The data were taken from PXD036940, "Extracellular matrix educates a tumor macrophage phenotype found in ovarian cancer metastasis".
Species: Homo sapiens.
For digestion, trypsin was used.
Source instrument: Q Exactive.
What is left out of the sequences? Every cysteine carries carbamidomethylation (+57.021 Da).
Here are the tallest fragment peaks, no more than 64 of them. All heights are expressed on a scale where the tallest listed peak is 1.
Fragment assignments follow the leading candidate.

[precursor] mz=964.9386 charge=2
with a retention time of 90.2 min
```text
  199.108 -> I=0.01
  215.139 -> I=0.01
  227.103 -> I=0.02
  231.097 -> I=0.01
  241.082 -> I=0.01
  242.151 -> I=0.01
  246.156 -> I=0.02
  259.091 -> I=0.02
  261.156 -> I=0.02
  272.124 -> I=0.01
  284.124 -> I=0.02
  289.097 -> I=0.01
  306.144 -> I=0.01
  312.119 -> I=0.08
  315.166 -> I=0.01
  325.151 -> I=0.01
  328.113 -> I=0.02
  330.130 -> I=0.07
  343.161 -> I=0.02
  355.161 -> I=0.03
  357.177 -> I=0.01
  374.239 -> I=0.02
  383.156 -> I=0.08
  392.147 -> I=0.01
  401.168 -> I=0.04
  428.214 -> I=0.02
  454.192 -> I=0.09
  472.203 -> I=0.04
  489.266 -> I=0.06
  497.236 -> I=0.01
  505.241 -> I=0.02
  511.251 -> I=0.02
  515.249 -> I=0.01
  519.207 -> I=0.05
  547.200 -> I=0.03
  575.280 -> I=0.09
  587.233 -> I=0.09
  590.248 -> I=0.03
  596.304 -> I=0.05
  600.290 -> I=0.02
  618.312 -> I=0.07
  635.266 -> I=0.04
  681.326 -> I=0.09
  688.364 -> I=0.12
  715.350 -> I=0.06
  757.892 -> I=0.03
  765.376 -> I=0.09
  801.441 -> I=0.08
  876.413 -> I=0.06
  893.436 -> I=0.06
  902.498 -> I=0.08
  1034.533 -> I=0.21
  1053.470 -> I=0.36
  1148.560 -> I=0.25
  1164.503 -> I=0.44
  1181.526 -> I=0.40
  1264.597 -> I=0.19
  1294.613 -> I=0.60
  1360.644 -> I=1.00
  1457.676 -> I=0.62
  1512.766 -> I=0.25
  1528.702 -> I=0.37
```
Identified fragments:
m/z 231.097: a2
m/z 241.082: b2-H2O
m/z 242.151: internal IQ
m/z 259.091: b2
m/z 261.156: y2
m/z 272.124: internal EAA
m/z 289.097: internal QC
m/z 306.144: internal AAY
m/z 312.119: b3-H2O
m/z 330.130: b3
m/z 343.161: internal DLN
m/z 374.239: y3
m/z 383.156: b4-H2O
m/z 392.147: internal FED
m/z 401.168: b4
m/z 454.192: b5-H2O
m/z 472.203: b5
m/z 489.266: y4
m/z 600.290: y5-H2O
m/z 618.312: y5
m/z 635.266: b6
m/z 765.376: y6
m/z 876.413: b8
m/z 893.436: y7
m/z 1053.470: y8
m/z 1164.503: b10
m/z 1181.526: y9
m/z 1294.613: y10
m/z 1457.676: y11
m/z 1528.702: y12
Likeliest peptide: EEAAAYIQCQFEDLNK 0.99
Molecular formula: C83H125N21O30S; Monoisotopic mass: 1927.8622 Da; Mass error: +0.2 ppm; Intensity explained: 56%; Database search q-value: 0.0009; Protein match: Guanine nucleotide-binding protein G(i) subunit alpha-1 (GNAI1, P63096); Position in protein: 297-312; Protein's organism: Homo sapiens; Neutral mass: 1927.863 Da